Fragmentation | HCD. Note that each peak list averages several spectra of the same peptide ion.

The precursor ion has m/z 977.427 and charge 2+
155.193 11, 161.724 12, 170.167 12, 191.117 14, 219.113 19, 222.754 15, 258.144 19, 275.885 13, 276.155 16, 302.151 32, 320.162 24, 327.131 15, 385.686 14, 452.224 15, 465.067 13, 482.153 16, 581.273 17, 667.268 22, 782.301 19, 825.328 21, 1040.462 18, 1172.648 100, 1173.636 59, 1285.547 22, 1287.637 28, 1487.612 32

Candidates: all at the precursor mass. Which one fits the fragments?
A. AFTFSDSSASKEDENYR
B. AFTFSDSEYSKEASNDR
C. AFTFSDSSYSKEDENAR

AFTFSDSSASKEDENYR, choice A.

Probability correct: 99%
Identified fragments: 191.12 = a2 | 219.11 = b2 | 302.15 = b3-18 | 320.16 = b3 | 452.22 = y3 | 581.27 = y4 | 825.33 = y6 | 1040.46 = y8 | 1285.55 = y11 | 1487.61 = y13